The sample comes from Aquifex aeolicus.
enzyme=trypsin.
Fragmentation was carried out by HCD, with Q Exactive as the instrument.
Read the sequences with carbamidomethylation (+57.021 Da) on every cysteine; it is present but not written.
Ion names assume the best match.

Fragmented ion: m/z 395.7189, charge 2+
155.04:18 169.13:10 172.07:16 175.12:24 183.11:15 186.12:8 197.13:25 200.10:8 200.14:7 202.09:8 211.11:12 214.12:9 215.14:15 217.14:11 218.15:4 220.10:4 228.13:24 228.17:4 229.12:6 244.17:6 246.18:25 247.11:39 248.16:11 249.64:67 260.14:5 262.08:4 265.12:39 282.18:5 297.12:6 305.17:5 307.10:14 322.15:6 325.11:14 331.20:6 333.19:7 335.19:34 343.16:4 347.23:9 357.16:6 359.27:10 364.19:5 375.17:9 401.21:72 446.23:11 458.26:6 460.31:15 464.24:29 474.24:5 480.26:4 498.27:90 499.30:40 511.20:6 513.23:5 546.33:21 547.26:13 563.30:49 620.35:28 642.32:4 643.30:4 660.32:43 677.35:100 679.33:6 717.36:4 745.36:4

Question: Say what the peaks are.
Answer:
200.14: a2
211.11: b2-NH3
228.13: b2
248.16: y2
335.19: y3
343.16: int(NVE)
446.23: y4-H2O
464.24: y4
563.30: y5
660.32: y6-NH3
677.35: y6

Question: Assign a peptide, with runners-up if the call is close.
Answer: INVESTK [near certain]

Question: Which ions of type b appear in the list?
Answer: b2.

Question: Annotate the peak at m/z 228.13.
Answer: The signal at m/z 228.13 corresponds to b2, namely the first 2 residues (IN), charge 1+.